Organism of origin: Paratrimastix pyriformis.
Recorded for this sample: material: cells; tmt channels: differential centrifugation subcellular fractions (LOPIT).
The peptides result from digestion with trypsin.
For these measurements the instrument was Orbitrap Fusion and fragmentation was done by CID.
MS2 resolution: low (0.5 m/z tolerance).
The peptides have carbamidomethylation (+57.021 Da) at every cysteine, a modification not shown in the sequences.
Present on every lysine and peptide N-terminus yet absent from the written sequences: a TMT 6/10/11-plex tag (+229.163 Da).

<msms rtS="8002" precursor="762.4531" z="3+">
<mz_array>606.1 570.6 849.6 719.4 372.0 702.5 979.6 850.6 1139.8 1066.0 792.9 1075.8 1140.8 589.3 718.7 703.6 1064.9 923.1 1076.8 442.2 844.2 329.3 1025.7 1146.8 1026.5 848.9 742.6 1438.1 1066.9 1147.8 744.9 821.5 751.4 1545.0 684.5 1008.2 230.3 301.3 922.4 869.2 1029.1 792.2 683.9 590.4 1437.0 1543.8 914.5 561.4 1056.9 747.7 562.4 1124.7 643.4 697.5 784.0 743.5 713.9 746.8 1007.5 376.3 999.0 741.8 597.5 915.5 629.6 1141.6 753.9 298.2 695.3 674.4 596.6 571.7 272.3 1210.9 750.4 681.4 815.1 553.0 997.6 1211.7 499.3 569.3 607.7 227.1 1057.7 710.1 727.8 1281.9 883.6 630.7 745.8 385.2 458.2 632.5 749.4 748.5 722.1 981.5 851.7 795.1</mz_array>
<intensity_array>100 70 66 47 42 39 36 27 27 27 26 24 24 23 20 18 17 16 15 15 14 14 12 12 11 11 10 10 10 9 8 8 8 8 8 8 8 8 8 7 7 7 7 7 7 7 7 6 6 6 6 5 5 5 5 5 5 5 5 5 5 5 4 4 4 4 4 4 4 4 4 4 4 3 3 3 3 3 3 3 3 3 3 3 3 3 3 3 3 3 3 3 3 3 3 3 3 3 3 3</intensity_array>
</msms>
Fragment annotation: 272.3 y2 +PR, 629.6 y3 +K, 742.6 y4 +L, 372.0 y4(2+), 914.5 y6 +GD, 1139.8 y8 +PQ, 570.6 y8(2+), 1210.9 y9 +A, 606.1 y9(2+), 1437.0 y11 +PE, 792.9 y12(2+) +F, 848.9 y13(2+) +L, 329.3 b1 +V, 442.2 b2 +L, 589.3 b3 +F, 702.5 b4 +L, 849.6 b5 +F, 1075.8 b7 +PE, 1146.8 b8 +A, 1543.8 b12, 1025.7 y7-17, 684.5 b4-18, 301.3 a1, 590.4 b3+i, 703.6 b4+i, 743.5 y4+i, 850.6 b5+i, 915.5 y6+i, 1076.8 b7+i, 1140.8 y8+i, 1147.8 b8+i, 1211.7 y9+i, 1545.0 b12+i
Match: VLFLFPEAPQGDLKPR (prob. 0.99)
Modifications: only the fixed ones
Formula: C103[13C]8H175N23[15N]2O26
Calculated mass: 2284.3349 Da
Precursor error: +1.1 ppm
Share of listed intensity explained: 59%
From protein: Methyltransferase domain-containing protein (PAPYR_4292, A0ABQ8UNI1)
Position in protein: 822-837
Order not shown by the fragments: P6-E7, P9-Q10, G11-D12, P15-R16